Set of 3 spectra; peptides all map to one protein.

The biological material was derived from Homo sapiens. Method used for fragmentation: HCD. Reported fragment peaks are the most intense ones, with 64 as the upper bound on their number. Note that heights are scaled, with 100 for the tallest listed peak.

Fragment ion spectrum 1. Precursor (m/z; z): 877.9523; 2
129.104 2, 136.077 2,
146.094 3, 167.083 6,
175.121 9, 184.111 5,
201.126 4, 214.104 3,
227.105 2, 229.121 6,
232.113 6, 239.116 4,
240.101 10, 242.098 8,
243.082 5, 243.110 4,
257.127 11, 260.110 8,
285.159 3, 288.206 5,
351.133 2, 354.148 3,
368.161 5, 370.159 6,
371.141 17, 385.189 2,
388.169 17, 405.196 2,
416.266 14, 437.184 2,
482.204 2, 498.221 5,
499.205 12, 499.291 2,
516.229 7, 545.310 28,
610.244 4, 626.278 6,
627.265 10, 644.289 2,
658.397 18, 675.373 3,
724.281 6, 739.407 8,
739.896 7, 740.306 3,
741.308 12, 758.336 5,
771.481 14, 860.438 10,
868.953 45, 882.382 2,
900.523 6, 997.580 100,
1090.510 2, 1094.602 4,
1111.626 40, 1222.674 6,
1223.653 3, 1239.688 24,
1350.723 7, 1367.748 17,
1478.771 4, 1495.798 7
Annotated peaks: 175.121 y1 | 288.206 y2 | 416.266 y3 | 545.310 y4 | 658.397 y5 | 771.481 y6 | 900.523 y7 | 997.580 y8 | 499.291 y8++ | 1111.626 y9 | 1239.688 y10 | 1367.748 y11 | 1495.798 y12 | 260.110 b2 | 388.169 b3 | 516.229 b4 | 644.289 b5 | 758.336 b6 | 1094.602 y9-NH3 | 1350.723 y11-NH3 | 675.373 y11-H2O++ | 1478.771 y12-NH3 | 739.407 y12-H2O++ | 739.896 y12-NH3++ | 242.098 b2-H2O | 243.082 b2-NH3 | 370.159 b3-H2O | 371.141 b3-NH3 | 498.221 b4-H2O | 499.205 b4-NH3 | 626.278 b5-H2O | 627.265 b5-NH3 | 741.308 b6-NH3 | 232.113 a2 | 868.953 precursor-H2O++ | 227.105 internal PE | 243.110 internal QN | 257.127 internal QQ | 385.189 internal QQQ
Best match: QMQQQNPELIEQLR (0.99)

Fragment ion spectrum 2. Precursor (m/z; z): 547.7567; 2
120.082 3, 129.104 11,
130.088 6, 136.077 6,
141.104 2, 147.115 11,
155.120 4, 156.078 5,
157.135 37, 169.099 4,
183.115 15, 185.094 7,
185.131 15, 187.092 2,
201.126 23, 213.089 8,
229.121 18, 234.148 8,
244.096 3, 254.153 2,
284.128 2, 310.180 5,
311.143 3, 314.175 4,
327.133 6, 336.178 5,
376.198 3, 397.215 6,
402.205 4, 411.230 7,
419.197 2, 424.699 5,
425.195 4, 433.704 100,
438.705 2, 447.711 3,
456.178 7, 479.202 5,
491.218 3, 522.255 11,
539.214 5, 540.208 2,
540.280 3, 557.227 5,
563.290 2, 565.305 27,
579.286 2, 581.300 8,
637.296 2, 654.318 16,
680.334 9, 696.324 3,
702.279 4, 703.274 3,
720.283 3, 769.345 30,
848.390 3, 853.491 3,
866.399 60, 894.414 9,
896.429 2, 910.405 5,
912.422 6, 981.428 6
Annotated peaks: 147.115 y1 | 310.180 y2 | 411.230 y3 | 654.318 y5 | 769.345 y6 | 866.399 y7 | 433.704 y7++ | 981.428 y8 | 491.218 y8++ | 229.121 b2 | 129.104 y1-H2O | 130.088 y1-NH3 | 637.296 y5-NH3 | 848.390 y7-H2O | 424.699 y7-H2O++ | 425.195 y7-NH3++ | 201.126 a2 | 185.094 internal DP-CO | 213.089 internal DP | 244.096 internal NE | 327.133 internal PDN | 456.178 internal PDNE | 557.227 internal PDNET | 136.077 Imm-Y
Best match: LDPDNETYK (0.99)

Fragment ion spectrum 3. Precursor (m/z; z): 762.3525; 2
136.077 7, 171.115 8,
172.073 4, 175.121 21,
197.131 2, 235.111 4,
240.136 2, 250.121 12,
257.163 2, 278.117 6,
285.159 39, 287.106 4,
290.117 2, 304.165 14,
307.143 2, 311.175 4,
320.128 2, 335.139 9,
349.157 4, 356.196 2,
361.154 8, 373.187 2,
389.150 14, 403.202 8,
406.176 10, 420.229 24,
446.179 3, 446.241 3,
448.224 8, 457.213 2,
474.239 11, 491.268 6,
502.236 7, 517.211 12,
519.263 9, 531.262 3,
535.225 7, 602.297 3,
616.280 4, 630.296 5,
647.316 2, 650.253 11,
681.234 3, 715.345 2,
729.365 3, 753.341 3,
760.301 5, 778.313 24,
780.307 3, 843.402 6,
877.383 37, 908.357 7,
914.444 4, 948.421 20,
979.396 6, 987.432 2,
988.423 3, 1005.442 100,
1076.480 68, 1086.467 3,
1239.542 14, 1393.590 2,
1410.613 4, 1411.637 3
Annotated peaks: 535.225 y4 | 650.253 y5 | 778.313 y6 | 877.383 y7 | 948.421 y8 | 1005.442 y9 | 1076.480 y10 | 1239.542 y11 | 1410.613 y13 | 171.115 b2 | 285.159 b3 | 448.224 b4 | 519.263 b5 | 647.316 b7 | 517.211 y4-H2O | 760.301 y6-H2O | 987.432 y9-H2O | 988.423 y9-NH3 | 1393.590 y13-NH3 | 502.236 b5-NH3 | 630.296 b7-NH3 | 729.365 b8-NH3 | 257.163 a3 | 753.341 precursor-H2O++ | 172.073 internal GN | 356.196 internal GAVQ | 446.179 internal C(+57.02)ER | 136.077 Imm-Y
Best match: LGNYAGAVQDC(+57.02)ERA (0.99)

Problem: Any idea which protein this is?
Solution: Small glutamine-rich tetratricopeptide repeat-containing protein alpha (SGTA, O43765).

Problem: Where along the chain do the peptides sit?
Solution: LGNYAGAVQDCERA (138-151), LDPDNETYK (188-196), QMQQQNPELIEQLR (283-296).

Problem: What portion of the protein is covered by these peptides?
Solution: The covered part amounts to 37 of 313 residues (12%).